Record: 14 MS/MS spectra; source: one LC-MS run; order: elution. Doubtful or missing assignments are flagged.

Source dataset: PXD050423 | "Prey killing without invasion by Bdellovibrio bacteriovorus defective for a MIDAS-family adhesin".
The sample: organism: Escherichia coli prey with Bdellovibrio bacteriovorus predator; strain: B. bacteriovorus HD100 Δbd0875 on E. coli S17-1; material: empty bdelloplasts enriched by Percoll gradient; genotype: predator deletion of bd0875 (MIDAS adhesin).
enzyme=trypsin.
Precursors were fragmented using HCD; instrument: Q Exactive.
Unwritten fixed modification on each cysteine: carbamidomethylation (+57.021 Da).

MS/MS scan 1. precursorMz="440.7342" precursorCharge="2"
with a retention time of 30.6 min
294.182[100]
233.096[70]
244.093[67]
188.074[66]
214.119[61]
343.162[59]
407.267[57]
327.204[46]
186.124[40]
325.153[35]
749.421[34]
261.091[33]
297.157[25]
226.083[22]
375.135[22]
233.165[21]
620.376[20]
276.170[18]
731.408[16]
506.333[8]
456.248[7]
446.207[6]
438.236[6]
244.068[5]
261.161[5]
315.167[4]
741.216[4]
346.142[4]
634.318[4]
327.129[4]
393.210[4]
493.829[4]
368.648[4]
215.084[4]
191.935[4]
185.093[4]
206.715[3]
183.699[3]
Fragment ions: 294.182 y2 +FK; 407.267 y3 +L; 506.333 y4 +V; 620.376 y5 +N; 749.421 y6 +E; 261.091 b2 +ME; 375.135 b3 +N; 276.170 y2-H2O; 731.408 y6-H2O; 233.096 a2; 186.124 internal NV-CO; 214.119 internal NV; 226.083 internal EN-H2O; 233.165 internal LF-CO; 244.093 internal EN; 261.161 internal LF; 325.153 internal ENV-H2O; 327.204 internal NVL; 343.162 internal ENV; 456.248 internal ENVL
Peptide matches:
- MENVLFK (0.99)

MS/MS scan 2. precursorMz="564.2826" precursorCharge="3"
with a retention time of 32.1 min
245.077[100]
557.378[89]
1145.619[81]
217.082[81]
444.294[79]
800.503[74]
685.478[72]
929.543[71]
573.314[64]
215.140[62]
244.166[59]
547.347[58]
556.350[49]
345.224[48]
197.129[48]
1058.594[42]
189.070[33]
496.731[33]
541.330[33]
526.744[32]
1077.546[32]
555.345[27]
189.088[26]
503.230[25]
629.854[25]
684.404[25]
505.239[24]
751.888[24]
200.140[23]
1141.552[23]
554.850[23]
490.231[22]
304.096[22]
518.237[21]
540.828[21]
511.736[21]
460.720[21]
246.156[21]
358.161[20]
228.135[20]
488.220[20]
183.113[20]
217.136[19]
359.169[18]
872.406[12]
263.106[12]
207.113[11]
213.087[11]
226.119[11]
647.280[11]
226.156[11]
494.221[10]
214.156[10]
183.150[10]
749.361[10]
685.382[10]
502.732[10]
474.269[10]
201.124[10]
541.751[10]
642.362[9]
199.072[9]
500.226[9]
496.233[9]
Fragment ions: 246.156 y2 +AR; 345.224 y3 +V; 444.294 y4 +V; 557.378 y5 +L; 685.478 y6 +K; 800.503 y7 +D; 929.543 y8 +E; 1058.594 y9 +E; 1145.619 y10 +S; 573.314 y10(2+); 629.854 y11(2+) +L; 751.888 y13(2+) +DE; 189.070 b2 +GM; 304.096 b3 +D; 358.161 internal DEL
Peptide matches:
- GMDELSEEDKLVVAR (0.99)

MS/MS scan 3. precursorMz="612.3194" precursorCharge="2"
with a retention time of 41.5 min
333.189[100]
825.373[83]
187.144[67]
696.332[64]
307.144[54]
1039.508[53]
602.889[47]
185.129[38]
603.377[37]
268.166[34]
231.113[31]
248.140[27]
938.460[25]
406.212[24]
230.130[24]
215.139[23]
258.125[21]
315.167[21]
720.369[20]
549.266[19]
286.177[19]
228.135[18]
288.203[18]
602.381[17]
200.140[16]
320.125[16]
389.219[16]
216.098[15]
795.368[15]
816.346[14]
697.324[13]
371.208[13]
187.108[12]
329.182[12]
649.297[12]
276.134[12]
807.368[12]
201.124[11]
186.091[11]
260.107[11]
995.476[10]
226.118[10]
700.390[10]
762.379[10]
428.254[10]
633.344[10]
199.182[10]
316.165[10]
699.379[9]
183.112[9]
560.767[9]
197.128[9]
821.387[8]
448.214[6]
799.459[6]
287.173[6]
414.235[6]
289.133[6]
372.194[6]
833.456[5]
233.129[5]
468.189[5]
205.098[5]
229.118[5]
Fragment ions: 333.189 y3 +GTR; 448.214 y4 +D; 549.266 y5 +T; 696.332 y6 +F; 825.373 y7 +E; 938.460 y8 +L; 1039.508 y9 +T; 185.129 b2 +AI; 286.177 b3 +T; 316.165 y3-NH3; 807.368 y7-H2O; 268.166 b3-H2O
Peptide matches:
- AITLEFTDGTR (0.99)

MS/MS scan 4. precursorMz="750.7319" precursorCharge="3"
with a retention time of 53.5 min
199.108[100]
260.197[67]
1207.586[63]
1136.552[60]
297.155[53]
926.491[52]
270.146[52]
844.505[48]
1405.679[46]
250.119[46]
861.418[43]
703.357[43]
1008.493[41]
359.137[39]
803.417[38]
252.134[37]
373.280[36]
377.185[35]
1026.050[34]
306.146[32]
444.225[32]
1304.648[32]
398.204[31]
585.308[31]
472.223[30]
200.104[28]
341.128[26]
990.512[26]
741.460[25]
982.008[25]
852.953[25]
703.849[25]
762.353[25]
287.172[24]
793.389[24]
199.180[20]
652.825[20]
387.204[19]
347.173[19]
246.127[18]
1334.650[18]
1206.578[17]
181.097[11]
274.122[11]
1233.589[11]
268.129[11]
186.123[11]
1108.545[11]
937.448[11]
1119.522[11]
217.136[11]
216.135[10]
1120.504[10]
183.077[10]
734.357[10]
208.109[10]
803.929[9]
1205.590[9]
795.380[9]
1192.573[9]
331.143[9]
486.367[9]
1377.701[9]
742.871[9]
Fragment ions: 260.197 y2 +LK; 373.280 y3 +L; 486.367 y4 +I; 844.505 y7 +PTC; 803.417 y15(2+); 852.953 y16(2+) +V; 926.491 y17(2+) +F; 990.512 y18(2+) +Q; 1026.050 y19(2+) +A; 199.108 b2 +TP; 270.146 b3 +A; 398.204 b4 +Q; 1192.573 b11; 1334.650 b13 +AA; 1405.679 b14 +A; 703.357 b14(2+); 982.008 y18-NH3(2+); 181.097 b2-H2O; 252.134 b3-H2O; 742.871 b15-H2O(2+); 793.389 b16-H2O(2+); 1377.701 a14; 200.104 internal AQ; 246.127 internal CI-CO; 274.122 internal CI; 297.155 internal PAQ; 341.128 internal PTC-H2O; 347.173 internal AQF; 359.137 internal PTC; 387.204 internal CIL; 444.225 internal PAQF; 472.223 internal PTCI; 585.308 internal PTCIL
Peptide matches:
- TPAQFVGYRGDAAAPTCILLK with an M+1 precursor (0.99)

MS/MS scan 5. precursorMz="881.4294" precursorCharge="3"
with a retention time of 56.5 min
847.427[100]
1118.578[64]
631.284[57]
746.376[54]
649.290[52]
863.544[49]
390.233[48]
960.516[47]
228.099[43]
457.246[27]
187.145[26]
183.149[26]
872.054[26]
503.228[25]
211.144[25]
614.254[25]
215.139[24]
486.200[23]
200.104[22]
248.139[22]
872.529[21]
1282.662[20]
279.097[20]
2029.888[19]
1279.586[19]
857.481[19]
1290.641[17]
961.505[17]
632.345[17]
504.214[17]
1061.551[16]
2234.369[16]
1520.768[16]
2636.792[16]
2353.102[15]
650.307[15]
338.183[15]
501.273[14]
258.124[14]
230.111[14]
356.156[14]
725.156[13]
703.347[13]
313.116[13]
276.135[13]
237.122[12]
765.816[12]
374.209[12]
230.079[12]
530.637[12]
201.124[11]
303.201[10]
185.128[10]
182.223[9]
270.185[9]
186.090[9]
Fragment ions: 303.201 y3 +GVK; 390.233 y4 +S; 632.345 y6 +NQ; 746.376 y7 +N; 847.427 y8 +T; 960.516 y9 +L; 1061.551 y10 +T; 1118.578 y11 +G; 1290.641 y13 +GD; 276.135 b2 +QF; 649.290 b6; 501.273 y5-NH3; 258.124 b2-H2O; 503.228 b5-H2O; 504.214 b5-NH3; 631.284 b6-H2O; 248.139 a2; 183.149 internal PL-CO; 187.145 internal TL-CO; 211.144 internal PL; 215.139 internal TL; 230.111 internal TQ; 374.209 internal PLY
Peptide matches:
- QFSGTQPLYTLDGDGTLTNNQSGVK with an M+1 precursor (0.90)

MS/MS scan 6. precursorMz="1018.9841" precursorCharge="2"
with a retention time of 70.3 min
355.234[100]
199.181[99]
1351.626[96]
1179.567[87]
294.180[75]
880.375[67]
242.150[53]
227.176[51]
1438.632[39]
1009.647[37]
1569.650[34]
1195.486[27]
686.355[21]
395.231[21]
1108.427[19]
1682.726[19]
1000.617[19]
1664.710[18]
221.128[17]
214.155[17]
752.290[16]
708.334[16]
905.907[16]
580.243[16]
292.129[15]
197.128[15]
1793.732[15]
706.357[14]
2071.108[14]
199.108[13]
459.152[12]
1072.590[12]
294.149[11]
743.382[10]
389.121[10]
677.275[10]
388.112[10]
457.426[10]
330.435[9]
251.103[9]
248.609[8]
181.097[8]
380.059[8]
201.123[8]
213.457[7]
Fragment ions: 294.180 y2 +FK; 395.231 y3 +T; 686.355 y5 +YQ; 880.375 y7 +GD[+21.9819]; 1438.632 y12; 1569.650 y13 +M; 1682.726 y14 +L; 905.907 y15(2+) +Q; 227.176 b2 +LI; 355.234 b3 +Q; 1351.626 b12; 1664.710 y14-H2O; 1793.732 y15-NH3; 199.181 a2; 201.123 internal TV; 214.155 internal IQ-CO; 242.150 internal IQ; 292.129 internal YQ
Peptide matches:
- LIQLMNETVDGDYQTFK, carrying a sodium ion in place of a proton (+21.982 Da) at an undetermined site (0.90)

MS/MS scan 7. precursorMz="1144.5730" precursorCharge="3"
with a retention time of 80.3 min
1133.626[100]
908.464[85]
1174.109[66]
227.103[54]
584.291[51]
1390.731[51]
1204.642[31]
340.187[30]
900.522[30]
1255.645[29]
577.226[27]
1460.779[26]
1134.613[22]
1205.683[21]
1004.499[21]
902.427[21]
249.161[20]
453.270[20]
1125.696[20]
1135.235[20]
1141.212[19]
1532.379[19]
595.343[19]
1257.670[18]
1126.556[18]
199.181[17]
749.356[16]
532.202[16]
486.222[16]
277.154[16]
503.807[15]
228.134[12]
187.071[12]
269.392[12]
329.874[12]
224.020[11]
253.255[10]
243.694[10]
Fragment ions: 584.291 y5; 908.464 y8 +PNI; 1133.626 y10 +PK; 1204.642 y11 +A; 1460.779 y14 +AGQ; 1174.109 y22(2+); 1255.645 y23(2+) +Y; 340.187 y6-H2O(2+); 577.226 b6-H2O; 187.071 internal AD; 227.103 internal PE; 228.134 internal NL; 249.161 internal LY-CO; 277.154 internal LY; 453.270 internal PELL; 595.343 internal PELLAA
Peptide matches:
- TADGSYVNLYPELLAAYEAGQAPKPNIHGNTR with an M+1 precursor (0.55)

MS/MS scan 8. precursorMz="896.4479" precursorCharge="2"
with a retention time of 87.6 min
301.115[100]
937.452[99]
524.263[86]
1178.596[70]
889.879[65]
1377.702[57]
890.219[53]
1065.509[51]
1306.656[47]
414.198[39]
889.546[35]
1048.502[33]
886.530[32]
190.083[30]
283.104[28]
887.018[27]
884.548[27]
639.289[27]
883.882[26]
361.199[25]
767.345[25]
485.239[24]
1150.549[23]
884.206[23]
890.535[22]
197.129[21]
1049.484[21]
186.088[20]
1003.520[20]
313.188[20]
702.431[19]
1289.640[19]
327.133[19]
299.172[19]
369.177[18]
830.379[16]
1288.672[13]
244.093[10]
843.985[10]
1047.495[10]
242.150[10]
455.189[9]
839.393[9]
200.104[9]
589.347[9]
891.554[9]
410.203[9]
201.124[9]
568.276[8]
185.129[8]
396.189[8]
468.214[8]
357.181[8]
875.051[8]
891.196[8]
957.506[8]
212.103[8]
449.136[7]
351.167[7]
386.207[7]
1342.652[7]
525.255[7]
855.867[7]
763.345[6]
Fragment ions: 361.199 y2 +WR; 524.263 y3 +Y; 639.289 y4 +D; 767.345 y5 +Q; 937.452 y7 +GL; 1065.509 y8 +Q; 1178.596 y9 +L; 1306.656 y10 +Q; 1377.702 y11 +A; 301.115 b3 +DGQ; 414.198 b4 +L; 485.239 b5 +A; 1047.495 y8-H2O; 1289.640 y10-NH3; 283.104 b3-H2O; 396.189 b4-H2O; 468.214 b5-NH3; 386.207 a4; 185.129 internal LA; 186.088 internal GQ; 200.104 internal AQ; 242.150 internal QL; 244.093 internal QD; 299.172 internal GQL; 313.188 internal QLA; 1048.502 y8-H2O iso1
Peptide matches:
- DGQLAQLQGLQDYWR with an M+1 precursor (0.99)

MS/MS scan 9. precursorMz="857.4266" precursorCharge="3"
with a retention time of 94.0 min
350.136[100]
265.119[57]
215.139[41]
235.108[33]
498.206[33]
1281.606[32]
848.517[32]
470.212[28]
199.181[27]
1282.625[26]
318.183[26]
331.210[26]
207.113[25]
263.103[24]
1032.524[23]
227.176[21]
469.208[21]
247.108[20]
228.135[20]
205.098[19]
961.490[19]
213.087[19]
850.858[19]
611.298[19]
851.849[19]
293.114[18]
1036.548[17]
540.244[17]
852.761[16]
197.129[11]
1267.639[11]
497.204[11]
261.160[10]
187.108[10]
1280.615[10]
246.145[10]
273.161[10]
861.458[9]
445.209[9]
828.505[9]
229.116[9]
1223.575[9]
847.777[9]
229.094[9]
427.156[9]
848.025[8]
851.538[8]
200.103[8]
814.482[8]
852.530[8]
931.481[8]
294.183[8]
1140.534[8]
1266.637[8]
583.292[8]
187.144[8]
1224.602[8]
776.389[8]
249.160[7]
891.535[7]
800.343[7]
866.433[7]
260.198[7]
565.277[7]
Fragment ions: 776.389 y7; 961.490 y9 +GK; 1032.524 y10 +A; 293.114 b2 +EY; 187.108 y4-NH3(2+); 265.119 a2
Peptide matches:
- EYINNFAQMVDVLAGKQEESGVK with an M+1 precursor (0.55)

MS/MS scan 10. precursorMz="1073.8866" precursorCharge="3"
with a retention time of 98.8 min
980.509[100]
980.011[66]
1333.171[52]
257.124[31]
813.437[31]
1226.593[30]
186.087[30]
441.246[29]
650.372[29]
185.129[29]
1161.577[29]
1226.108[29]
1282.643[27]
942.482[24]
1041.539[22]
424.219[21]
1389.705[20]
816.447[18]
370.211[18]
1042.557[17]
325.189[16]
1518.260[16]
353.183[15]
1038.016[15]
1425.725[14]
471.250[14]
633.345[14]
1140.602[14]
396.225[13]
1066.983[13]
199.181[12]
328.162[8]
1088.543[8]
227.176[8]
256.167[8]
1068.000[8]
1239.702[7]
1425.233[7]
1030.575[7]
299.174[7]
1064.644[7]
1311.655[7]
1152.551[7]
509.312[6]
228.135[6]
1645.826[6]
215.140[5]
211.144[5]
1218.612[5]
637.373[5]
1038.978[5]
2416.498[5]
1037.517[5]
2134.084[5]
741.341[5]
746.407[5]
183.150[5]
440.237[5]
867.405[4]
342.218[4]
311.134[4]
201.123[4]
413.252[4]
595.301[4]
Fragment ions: 440.237 y4; 650.372 y6 +PI; 813.437 y7 +Y; 942.482 y8 +E; 1041.539 y9 +V; 1140.602 y10 +V; 1239.702 y11 +V; 980.011 y17(2+); 1037.517 y18(2+) +D; 1161.577 y20(2+) +FT; 1226.108 y21(2+) +E; 1282.643 y22(2+) +L; 1333.171 y23(2+) +T; 1389.705 y24(2+) +I; 1425.233 y25(2+) +A; 185.129 b2 +AI; 256.167 b3 +A; 370.211 b4 +N; 441.246 b5 +A; 633.345 y6-NH3; 353.183 b4-NH3; 424.219 b5-NH3; 637.373 b7-H2O; 413.252 a5; 183.150 internal PI-CO; 186.087 internal AN; 211.144 internal PI; 215.140 internal IT; 257.124 internal ANA; 299.174 internal IAN; 980.509 y17(2+) iso1; 1038.016 y18(2+) iso1; 1425.725 y25(2+) iso1
Peptide matches:
- AIANAITLEFTDGTRFEEVVVEYPIGHAR with an M+1 precursor (0.99)

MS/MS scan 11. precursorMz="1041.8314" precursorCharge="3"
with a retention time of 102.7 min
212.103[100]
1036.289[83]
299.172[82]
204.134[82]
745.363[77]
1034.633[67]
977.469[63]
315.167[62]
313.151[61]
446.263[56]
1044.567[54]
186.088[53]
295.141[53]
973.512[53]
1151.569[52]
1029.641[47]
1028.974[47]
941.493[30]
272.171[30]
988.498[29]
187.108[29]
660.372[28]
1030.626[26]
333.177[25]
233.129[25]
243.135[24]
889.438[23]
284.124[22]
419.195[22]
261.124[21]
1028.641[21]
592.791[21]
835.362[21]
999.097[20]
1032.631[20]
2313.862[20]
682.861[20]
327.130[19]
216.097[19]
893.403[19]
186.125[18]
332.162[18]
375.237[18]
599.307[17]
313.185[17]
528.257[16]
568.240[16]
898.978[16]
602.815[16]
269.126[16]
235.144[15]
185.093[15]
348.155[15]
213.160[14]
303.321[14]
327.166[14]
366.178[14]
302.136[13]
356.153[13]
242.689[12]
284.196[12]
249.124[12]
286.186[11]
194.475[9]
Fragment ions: 375.237 y3 +TVR; 660.372 y6 +EGV; 889.438 y8 +ND; 988.498 y9 +V; 1151.569 y10 +Y; 186.088 b2 +AN; 299.172 b3 +I
Peptide matches:
- ANIMPGEPGFAADDSVGVLEYVNDEGVTVR with an M+2 precursor (0.60)

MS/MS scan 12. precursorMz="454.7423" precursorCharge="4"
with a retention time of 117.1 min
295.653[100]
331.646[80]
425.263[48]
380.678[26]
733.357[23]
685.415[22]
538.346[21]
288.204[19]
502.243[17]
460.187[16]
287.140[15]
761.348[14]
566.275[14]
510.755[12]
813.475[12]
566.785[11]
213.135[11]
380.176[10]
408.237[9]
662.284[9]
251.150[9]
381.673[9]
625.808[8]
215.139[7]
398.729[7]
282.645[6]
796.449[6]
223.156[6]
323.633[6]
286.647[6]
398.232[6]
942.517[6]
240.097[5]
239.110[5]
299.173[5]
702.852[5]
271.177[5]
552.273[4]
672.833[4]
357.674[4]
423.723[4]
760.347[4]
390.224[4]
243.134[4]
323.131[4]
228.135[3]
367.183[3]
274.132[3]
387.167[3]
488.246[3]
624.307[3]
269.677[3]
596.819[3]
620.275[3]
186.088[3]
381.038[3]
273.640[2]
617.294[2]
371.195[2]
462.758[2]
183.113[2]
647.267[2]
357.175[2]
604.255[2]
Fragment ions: 288.204 y2 +LR; 425.263 y3 +H; 213.135 y3(2+); 538.346 y4 +I; 269.677 y4(2+); 685.415 y5 +F; 813.475 y6 +Q; 942.517 y7 +E; 702.852 y11(2+); 228.135 b2 +LN; 299.173 b3 +A; 662.284 b6 +LPD[+37.9469]; 761.348 b7 +V; 408.237 y3-NH3; 796.449 y6-NH3; 398.729 y6-NH3(2+); 462.758 y7-H2O(2+); 271.177 a3; 733.357 a7; 371.195 internal LEQ
Peptide matches:
- LNALPDVLEQFIHLR and a calcium ion in place of two protons (+37.947 Da), position not fixed by the fragments (0.90)

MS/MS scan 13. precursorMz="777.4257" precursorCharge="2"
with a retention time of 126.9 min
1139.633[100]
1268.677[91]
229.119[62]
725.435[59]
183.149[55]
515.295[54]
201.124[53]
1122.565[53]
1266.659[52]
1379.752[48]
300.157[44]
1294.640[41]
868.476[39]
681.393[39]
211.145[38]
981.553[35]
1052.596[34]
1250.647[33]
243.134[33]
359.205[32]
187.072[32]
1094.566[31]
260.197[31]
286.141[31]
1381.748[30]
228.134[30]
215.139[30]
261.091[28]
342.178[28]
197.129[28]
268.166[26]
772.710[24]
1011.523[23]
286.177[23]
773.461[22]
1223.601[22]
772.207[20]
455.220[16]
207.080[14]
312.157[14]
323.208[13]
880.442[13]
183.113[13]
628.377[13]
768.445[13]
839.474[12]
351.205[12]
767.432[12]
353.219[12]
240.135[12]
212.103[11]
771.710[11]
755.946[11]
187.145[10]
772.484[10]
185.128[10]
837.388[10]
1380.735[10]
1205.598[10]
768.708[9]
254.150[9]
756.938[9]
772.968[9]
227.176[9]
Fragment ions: 260.197 y2 +LK; 767.432 y7; 868.476 y8 +T; 981.553 y9 +L; 1052.596 y10 +A; 1139.633 y11 +S; 1268.677 y12 +E; 1381.748 y13 +I; 286.177 b3 +TAI; 1122.565 b11; 1223.601 b12 +T; 1294.640 b13 +A; 1250.647 y12-H2O; 268.166 b3-H2O; 1205.598 b12-H2O; 1094.566 a11; 1266.659 a13
Peptide matches:
- TAIESALTALETALK and a sodium ion in place of a proton (+21.982 Da), position not fixed by the fragments (0.90)

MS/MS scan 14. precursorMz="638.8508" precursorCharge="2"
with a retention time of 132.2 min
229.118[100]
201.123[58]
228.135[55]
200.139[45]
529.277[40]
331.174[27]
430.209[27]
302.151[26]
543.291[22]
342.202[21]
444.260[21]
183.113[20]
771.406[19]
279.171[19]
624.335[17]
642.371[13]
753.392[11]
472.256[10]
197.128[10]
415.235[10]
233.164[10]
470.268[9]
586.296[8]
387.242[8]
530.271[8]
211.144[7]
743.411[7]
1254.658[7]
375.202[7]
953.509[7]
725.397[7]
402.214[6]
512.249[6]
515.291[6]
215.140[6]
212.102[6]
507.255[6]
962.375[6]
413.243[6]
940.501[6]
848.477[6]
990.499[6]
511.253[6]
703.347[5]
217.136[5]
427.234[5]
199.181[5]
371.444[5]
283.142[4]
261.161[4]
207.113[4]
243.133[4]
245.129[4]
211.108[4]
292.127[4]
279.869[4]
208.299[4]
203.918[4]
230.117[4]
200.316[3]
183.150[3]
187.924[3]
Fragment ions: 279.171 y2 +IF; 229.118 b2 +VE; 342.202 b3 +I; 413.243 b4 +A; 624.335 b7 +GPG; 771.406 b8 +F; 261.161 y2-H2O; 375.202 y3-H2O; 211.108 b2-H2O; 753.392 b8-H2O; 201.123 a2; 743.411 a8; 212.102 internal GPG; 283.142 internal AGPG; 302.151 internal PGF; 415.235 internal PGFI; 529.277 internal PGFIN
Peptide matches:
- VEIAGPGFINIF (0.99)